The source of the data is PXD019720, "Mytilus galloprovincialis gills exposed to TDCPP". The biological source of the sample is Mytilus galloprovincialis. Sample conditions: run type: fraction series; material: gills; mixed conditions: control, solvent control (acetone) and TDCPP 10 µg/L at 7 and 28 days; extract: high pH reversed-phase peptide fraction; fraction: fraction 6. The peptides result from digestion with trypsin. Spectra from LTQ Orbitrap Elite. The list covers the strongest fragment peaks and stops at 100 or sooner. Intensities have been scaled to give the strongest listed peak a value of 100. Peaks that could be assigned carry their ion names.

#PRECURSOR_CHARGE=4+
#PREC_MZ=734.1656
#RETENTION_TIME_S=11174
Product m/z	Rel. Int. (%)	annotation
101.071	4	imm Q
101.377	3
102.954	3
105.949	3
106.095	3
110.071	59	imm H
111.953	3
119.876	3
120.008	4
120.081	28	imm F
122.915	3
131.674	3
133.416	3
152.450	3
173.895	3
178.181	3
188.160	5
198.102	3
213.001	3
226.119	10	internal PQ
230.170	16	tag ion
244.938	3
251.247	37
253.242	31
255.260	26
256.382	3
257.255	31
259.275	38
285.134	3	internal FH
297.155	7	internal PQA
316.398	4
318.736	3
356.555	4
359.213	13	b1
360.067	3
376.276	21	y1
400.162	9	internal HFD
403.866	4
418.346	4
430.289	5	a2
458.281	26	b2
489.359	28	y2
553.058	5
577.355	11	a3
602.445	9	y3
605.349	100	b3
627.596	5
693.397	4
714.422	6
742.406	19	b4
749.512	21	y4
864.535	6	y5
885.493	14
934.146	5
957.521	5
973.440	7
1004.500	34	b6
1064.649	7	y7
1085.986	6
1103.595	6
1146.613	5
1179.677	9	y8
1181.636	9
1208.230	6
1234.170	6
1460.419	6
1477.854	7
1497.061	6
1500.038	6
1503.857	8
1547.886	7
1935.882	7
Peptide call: (tmt)-EVFHFDPQAPK(tmt)DSLDFILK(tmt) - firm
Mods: a TMT 6/10/11-plex tag on the N-terminus, a TMT 6/10/11-plex tag on K11 and a TMT 6/10/11-plex tag on K19
Chemical formula: C130[13C]12H216N27[15N]3O36
Calculated monoisotopic mass: 2932.6307 Da
Protein match: Uncharacterized protein (MGAL_10B084806, A0A8B6GUZ7)
Measured neutral mass: 2932.633 Da
Residues the ladder does not order: F5-D6, P7-K11, S13-L14